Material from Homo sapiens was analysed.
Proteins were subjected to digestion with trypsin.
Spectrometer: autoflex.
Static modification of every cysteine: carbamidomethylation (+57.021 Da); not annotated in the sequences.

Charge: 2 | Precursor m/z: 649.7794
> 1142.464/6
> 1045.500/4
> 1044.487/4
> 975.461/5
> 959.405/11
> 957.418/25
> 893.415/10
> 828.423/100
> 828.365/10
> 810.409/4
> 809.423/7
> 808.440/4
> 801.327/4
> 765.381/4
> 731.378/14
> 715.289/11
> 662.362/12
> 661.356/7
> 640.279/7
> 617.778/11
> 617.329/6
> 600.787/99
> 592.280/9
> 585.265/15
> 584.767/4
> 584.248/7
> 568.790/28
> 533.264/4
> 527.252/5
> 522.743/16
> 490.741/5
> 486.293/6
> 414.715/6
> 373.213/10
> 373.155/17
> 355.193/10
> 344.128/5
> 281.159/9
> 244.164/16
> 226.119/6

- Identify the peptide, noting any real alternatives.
  GVS(+79.97)M(+15.99)PNMLEPK
ID confidence: confident

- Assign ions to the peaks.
  244.164 -> y2 | 373.213 -> y3 | 486.293 -> y4 | 617.329 -> y5 | 731.378 -> y6 | 828.423 -> y7 | 414.715 -> y7^2+ | 975.461 -> y8 | 1142.464 -> y9 | 355.193 -> y3-18 | 810.409 -> y7-18 | 1044.487 -> y9-98 | 522.743 -> y9-98^2+ | 226.119 -> b3-98 | 373.155 -> b4-98 | 584.248 -> b6-98 | 715.289 -> b7-98 | 828.365 -> b8-98 | 957.418 -> b9-98 | 600.787 -> precursor-98^2+ | 617.778 -> precursor-64^2+ | 585.265 -> internal PNMLE

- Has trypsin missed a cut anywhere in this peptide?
  None present.

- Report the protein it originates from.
  Actin-binding LIM protein 1 (ABLIM1, O14639), residues 704 to 714.